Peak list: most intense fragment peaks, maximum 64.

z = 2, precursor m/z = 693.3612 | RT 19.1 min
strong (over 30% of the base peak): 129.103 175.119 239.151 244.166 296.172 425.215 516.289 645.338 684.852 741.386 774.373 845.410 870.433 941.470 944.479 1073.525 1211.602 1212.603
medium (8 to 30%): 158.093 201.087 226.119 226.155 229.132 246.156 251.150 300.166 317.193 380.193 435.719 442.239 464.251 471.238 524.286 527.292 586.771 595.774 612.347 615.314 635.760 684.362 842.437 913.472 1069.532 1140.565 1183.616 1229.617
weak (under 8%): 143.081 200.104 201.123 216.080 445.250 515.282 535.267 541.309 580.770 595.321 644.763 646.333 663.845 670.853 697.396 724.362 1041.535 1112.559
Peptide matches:
  [+57.0215]-VREVAEEAQAAR (prob. 90%)
Elemental formula: C56H96N20O21
Precursor error: +1.4 ppm
Backbone bonds with an ion: 11 of 11
Protein match: Periaxin (PRX, Q9BXM0)
Neutral mass: 1384.708 Da
Order not fixed by the main ion series: none
Assignments: y1 = 175.119, y2 = 246.156, y3 = 317.193, y4 = 445.250, y5 = 516.289, y6 = 645.338, y7 = 774.373, y8 = 845.410, y9 = 944.479, y10 = 1073.525, y11 = 1229.617, y11 2+ = 615.314, b3 = 442.239, b4 = 541.309, b5 = 612.347, b6 = 741.386, b7 = 870.433, b7 2+ = 435.719, b8 = 941.470, b8 2+ = 471.238, b9 = 1069.532, b9 2+ = 535.267, b10 = 1140.565, b11 = 1211.602, y1-NH3 = 158.093, y2-NH3 = 229.132, y3-NH3 = 300.166, y11-NH3 = 1212.603, b2-NH3 = 296.172, b3-NH3 = 425.215, b4-NH3 = 524.286, b5-NH3 = 595.321, b6-NH3 = 724.362, a1 = 129.103, a7 = 842.437, a8 = 913.472, a9 = 1041.535, precursor-H2O 2+ = 684.362, precursor-NH3 2+ = 684.852, AA internal = 143.081, AQ internal = 200.104, AE internal = 201.087

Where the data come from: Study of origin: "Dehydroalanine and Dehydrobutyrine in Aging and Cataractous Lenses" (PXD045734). Derived from Homo sapiens. Recorded for this sample: material: lens fiber cells; extract: urea-insoluble fraction. The digestion used trypsin. Acquired on Q Exactive with HCD.